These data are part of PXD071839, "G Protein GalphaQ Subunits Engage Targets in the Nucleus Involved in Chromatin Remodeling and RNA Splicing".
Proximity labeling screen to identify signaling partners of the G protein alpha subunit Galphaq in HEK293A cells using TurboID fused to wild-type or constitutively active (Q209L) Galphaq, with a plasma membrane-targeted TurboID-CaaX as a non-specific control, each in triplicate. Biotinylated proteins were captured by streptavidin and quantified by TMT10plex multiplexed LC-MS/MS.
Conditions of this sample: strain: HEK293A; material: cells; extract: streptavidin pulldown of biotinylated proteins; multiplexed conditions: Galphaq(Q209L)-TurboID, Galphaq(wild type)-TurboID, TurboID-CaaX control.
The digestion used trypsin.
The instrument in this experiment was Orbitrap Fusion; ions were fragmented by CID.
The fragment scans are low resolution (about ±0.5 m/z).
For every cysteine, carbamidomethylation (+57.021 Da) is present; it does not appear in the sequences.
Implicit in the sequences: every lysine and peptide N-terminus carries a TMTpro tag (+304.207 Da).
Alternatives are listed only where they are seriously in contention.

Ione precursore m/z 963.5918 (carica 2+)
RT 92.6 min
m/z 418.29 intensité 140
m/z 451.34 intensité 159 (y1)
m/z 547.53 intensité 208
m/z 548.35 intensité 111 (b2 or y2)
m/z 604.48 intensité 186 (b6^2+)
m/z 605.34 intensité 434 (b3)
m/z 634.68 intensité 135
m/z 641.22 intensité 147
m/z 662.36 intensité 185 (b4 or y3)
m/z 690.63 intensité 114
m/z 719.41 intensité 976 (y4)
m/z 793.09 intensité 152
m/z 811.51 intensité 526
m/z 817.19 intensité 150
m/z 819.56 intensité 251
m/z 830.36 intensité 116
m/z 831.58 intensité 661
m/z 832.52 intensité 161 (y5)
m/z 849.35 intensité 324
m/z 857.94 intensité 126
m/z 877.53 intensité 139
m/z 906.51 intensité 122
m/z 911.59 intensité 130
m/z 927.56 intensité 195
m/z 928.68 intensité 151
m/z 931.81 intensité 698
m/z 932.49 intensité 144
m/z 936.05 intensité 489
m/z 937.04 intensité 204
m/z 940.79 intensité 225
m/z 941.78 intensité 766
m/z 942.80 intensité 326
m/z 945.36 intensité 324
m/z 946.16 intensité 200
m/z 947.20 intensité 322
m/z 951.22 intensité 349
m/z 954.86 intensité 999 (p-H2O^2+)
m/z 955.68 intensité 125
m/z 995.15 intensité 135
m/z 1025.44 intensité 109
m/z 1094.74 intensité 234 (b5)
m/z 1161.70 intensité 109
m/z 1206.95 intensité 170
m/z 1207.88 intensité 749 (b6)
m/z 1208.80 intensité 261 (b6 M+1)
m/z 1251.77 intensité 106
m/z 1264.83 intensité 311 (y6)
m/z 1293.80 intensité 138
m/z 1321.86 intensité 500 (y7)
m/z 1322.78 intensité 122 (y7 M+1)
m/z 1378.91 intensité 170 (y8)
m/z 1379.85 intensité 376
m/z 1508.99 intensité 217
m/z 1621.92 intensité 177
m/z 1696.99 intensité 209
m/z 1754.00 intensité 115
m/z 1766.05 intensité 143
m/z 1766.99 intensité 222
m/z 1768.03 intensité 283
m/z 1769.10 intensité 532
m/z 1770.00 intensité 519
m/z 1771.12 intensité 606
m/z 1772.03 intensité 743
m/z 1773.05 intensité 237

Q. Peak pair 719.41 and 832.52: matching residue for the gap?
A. The residue mass of leucine or isoleucine (L/I) is 113.08, which matches the gap of 113.11.

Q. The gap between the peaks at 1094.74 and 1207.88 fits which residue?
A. The gap equals 113.14 and corresponds to leucine or isoleucine (L/I), which has a residue mass of 113.08.

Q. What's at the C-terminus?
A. Lysine (K)

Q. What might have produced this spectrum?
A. NEGGKLGNPK
Confidence: 99%

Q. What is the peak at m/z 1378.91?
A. That's y8 at m/z 1378.91, in other words the last 8 residues (GGKLGNPK), charge 1+.